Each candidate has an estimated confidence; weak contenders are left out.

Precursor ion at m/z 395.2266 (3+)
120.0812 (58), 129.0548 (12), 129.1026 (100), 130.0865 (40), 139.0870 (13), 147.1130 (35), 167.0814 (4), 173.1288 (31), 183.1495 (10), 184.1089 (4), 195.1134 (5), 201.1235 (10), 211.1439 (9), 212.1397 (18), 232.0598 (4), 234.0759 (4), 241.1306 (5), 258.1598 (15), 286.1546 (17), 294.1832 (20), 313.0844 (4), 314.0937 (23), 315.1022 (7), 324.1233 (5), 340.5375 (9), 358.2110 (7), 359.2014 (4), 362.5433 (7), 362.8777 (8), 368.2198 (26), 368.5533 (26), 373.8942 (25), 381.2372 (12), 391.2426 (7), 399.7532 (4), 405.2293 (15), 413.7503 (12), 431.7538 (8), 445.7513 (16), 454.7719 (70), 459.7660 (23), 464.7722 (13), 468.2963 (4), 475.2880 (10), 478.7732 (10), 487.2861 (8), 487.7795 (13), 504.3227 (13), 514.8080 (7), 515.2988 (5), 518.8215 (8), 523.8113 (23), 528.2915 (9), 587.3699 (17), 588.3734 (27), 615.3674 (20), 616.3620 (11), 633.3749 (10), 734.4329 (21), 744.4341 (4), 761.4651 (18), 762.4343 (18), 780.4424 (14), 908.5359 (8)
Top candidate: M(ox)KFTRPLFK, 0.99
Molecular formula: C56H90N14O12S | Theoretical neutral mass: 1182.6583 Da | Explained intensity: 46% | Protein: Leukotriene A-4 hydrolase (LTA4H, P09960) | Protein positions: 565-573 | Order not shown by the fragments: T4-R5, P6-L7
Interpreted peaks: y1-H2O at 129.1026, y7++ at 454.7719, imm F at 120.0812, y1-NH3 at 130.0865, y1 at 147.1130, prec-CH4SO+++ at 373.8942, y2 at 294.1832, y6 at 761.4651, b2-CH4SO at 212.1397, b7++ at 445.7513, y4 at 504.3227, y6++ at 381.2372, b5-CH4SO at 616.3620, y4-NH3 at 487.2861, y7 at 908.5359, y8++ at 518.8215, internal PLF at 358.2110, y6-NH3 at 744.4341, internal TRPL at 468.2963

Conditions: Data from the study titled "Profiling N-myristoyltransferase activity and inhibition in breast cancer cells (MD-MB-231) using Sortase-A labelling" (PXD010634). The origin of the sample is Homo sapiens. The sample: strain: MDA-MB-231; material: cell lysate; treatment: IMP-1088 (NMT inhibitor); dose: 100 nM; time: 24 h; medium: low-glucose DMEM with 10% FBS; extract: no SrtA control, biotin peptide enrichment. Protein digestion was performed with trypsin. The spectra come from Q Exactive, and fragmentation was by HCD.